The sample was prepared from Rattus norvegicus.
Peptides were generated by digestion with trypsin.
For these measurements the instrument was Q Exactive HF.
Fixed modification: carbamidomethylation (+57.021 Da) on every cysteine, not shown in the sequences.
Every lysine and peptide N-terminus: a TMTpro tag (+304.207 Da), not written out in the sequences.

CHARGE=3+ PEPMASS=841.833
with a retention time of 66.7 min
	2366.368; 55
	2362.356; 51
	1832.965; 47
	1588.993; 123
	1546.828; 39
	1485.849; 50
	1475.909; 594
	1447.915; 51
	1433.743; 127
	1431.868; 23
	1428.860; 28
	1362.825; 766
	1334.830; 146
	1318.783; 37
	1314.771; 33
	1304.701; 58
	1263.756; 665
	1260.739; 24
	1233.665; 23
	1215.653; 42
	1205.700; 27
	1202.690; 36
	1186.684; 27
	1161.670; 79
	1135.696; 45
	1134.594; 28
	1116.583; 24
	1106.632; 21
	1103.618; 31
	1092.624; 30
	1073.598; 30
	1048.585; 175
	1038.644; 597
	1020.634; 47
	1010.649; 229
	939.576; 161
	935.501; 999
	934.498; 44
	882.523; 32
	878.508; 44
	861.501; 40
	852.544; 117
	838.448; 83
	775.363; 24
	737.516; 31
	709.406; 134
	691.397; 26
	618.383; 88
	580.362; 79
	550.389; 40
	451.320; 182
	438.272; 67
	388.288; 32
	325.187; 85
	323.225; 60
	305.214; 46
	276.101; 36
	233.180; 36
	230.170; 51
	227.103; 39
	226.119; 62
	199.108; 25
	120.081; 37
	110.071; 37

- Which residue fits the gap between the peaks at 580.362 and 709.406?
  The residue matching the gap of 129.044 is glutamate (E), residue mass 129.043.

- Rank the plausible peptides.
  KDSVPQVLLPEEEK (99%)

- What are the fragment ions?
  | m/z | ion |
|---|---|
| 935.501 | y5 |
| 1362.825 | b7 |
| 1263.756 | b6 |
| 1038.644 | b4 |
| 1475.909 | b8 |
| 1010.649 | a4 |
| 451.320 | y1 |
| 1048.585 | y6 |
| 939.576 | b3 |
| 1334.830 | a7 |
| 709.406 | y3 |
| 1588.993 | b9 |
| 852.544 | b2 |
| 325.187 | internal VPQ |
| 838.448 | y4 |
| 1161.670 | y7 |
| 580.362 | y2 |
| 438.272 | internal PQVL |
| 226.119 | internal PQ |
| 1447.915 | a8 |
| 1485.849 | y10 |
| 1020.634 | b4-H2O |
| 305.214 | tag ion |
| 1135.696 | b5 |
| 227.103 | internal PE |
| 737.516 | b1 |
| 691.397 | y3-H2O |
| 199.108 | internal PE-CO |
| 1260.739 | y8 |

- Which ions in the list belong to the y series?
  y1, y2, y3, y4, y5, y6, y7, y8 and y10.